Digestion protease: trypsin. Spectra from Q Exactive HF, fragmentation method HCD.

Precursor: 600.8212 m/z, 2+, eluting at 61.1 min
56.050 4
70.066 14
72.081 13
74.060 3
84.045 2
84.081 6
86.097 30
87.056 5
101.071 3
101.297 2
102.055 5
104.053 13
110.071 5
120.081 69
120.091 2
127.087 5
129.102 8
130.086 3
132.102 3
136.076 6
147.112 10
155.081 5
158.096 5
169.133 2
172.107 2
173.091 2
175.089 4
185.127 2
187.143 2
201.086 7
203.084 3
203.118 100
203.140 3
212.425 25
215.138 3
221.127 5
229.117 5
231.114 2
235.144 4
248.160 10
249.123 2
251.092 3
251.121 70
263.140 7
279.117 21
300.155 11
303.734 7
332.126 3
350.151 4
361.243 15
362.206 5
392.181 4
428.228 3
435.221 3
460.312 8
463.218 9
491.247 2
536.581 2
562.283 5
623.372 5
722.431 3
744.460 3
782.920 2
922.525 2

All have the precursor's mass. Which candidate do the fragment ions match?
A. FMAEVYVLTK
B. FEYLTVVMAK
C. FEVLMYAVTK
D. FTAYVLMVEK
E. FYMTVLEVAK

FMAEVYVLTK, option A.

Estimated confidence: very high, 99%
Peak identities:
mz,ion
72.081,imm(V)
74.060,imm(T)
84.045,imm(E-H2O)
84.081,imm(K-NH3)
86.097,imm(L/I)
102.055,imm(E)
104.053,imm(M)
120.081,imm(F)
129.102,y1-H2O
130.086,y1-NH3
136.076,imm(Y)
147.112,y1
173.091,int. AE-CO
175.089,int. MA-CO
187.143,int. LT-CO
201.086,int. AE
203.084,int. MA
215.138,int. LT
229.117,int. EV
235.144,int. VY-CO
248.160,y2
251.121,a2
263.140,int. VY
279.117,b2
300.155,int. AEV
332.126,int. MAE
350.151,b3
361.243,y3
362.206,int. VYV
392.181,int. EVY
460.312,y4
463.218,int. AEVY
491.247,int. EVYV
623.372,y5
722.431,y6
922.525,y8